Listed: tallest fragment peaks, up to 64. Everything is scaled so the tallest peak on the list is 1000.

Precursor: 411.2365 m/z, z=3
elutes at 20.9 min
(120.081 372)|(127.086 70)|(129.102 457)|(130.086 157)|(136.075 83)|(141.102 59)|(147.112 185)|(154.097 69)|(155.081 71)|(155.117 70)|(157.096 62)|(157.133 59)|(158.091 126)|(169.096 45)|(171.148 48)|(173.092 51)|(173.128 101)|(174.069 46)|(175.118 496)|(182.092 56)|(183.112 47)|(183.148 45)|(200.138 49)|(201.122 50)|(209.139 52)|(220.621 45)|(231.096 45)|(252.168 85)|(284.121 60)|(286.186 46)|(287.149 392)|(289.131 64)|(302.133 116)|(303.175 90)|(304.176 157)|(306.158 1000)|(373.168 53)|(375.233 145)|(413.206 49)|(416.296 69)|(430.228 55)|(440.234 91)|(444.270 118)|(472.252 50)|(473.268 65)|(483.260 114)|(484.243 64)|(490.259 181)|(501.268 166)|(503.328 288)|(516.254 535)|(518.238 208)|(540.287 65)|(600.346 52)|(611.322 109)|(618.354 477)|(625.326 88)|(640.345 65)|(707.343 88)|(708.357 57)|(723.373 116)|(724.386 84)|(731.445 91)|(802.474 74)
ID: KATEAIDSLRK, probability 99%
Modifications: none
Backbone bonds with an ion: 7 of 10
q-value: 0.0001
Residues whose order the peaks leave open: K1-A2, T3-E4, L9-R10
Fragment matches: 129.102: y1-H2O, 130.086: y1-NH3, 147.112: y1, 183.112: b2-NH3, 200.138: b2, 252.168: y4 2+, 284.121: int(ATE-H2O), 286.186: y2-NH3, 302.133: int(ATE), 373.168: int(ATEA), 413.206: b4-NH3, 416.296: y3, 430.228: b4, 472.252: int(DSLR), 473.268: a5, 484.243: b5-NH3, 501.268: b5, 503.328: y4, 600.346: y5-H2O, 618.354: y5, 731.445: y6, 802.474: y7

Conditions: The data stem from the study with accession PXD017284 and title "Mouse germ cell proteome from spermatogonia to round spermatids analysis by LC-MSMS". Species sampled: Mus musculus. Conditions of this sample: material: male germ cells; fraction: fraction 3. Cleavage enzyme: trypsin. Peptides were fragmented with HCD and the spectra were recorded on Q Exactive HF.